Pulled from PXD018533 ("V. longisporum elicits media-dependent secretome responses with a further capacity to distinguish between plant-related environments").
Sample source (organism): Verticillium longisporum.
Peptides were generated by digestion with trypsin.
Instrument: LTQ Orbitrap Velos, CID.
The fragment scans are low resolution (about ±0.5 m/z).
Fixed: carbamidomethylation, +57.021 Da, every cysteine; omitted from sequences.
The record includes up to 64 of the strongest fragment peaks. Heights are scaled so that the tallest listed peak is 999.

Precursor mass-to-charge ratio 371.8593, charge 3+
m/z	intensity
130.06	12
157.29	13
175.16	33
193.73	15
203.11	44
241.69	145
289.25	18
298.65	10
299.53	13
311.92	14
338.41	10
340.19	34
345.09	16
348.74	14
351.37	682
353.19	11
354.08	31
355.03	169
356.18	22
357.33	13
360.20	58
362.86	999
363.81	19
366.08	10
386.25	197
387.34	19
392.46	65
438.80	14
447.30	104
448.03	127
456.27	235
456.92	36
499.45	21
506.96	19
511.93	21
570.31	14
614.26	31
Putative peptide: TTQSVDAHVR
How sure: 0.99
Calculated monoisotopic mass: 1112.5574 Da
Error: -1.2 ppm
Intensity explained: 19%
Neutral mass: 1112.556 Da
Residues whose order the peaks leave open: S4-D6, A7-R10
Fragment annotation:
203.11 b_2
241.69 y_4++
392.46 y_7++
447.30 y_8-H2O++
456.27 y_8++
614.26 b_6-H2O